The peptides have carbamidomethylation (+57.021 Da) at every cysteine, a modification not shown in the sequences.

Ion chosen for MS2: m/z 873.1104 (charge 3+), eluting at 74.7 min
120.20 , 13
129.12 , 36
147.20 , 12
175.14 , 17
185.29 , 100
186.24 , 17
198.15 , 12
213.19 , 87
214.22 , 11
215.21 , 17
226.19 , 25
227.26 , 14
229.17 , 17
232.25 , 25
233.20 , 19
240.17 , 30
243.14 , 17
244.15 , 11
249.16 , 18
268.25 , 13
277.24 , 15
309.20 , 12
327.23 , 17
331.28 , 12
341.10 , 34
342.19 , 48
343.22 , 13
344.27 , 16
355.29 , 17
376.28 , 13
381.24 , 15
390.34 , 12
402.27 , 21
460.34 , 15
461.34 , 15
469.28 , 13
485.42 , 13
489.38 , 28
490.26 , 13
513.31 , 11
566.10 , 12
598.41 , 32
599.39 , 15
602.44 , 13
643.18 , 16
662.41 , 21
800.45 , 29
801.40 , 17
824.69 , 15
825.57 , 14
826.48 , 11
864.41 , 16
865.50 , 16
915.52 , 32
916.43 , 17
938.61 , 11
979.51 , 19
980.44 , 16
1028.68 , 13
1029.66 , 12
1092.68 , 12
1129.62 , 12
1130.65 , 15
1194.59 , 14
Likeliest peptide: IVEFIEKPDQPQTLDSDLM[+15.9949]AVGR
How sure: uncertain, 55%
Competing matches: IVEFIEKPNEPQTLDSDLM[+15.9949]AVGR - outside chance, 35%
Measured neutral mass: 2616.309 Da
Annotation (top candidate): 175.14 is y1; 232.25 is y2; 331.28 is y3; 402.27 is y4; 662.41 is y6; 864.41 is y8; 979.51 is y9; 1092.68 is y10; 213.19 is b2; 342.19 is b3; 489.38 is b4; 602.44 is b5; 938.61 is b8-H2O; 185.29 is a2; 461.34 is a4; 120.20 is Imm-F

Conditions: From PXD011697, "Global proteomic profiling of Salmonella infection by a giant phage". Sample conditions: organism: Salmonella enterica serovar Typhimurium; material: cells; medium: M9CA medium with glucose. Proteolysis: trypsin. The data come from Orbitrap Fusion Lumos. MS2 resolution: low (0.5 m/z tolerance).